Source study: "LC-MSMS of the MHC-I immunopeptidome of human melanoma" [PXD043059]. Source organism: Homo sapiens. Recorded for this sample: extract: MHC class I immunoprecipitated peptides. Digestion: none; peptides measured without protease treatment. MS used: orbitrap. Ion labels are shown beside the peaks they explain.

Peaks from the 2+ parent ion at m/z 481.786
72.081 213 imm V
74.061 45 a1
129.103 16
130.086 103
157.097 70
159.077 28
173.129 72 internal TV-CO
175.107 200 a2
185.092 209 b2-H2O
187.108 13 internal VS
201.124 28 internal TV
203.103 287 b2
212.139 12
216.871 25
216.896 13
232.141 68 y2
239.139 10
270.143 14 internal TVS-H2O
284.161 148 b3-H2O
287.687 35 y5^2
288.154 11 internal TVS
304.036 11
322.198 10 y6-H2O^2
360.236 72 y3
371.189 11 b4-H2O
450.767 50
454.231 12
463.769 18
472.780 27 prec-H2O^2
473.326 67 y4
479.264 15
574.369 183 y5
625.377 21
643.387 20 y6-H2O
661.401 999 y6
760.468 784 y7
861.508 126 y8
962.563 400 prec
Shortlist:
- TTVSTIKGR (99%)
Formula: C40H75N13O14; Calculated mass: 961.5556 Da; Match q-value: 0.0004; Protein match: Regulation of nuclear pre-mRNA domain-containing protein 2 (RPRD2, Q5VT52); Position in protein: 568-576; Protein's organism: Homo sapiens; Neutral mass: 961.557 Da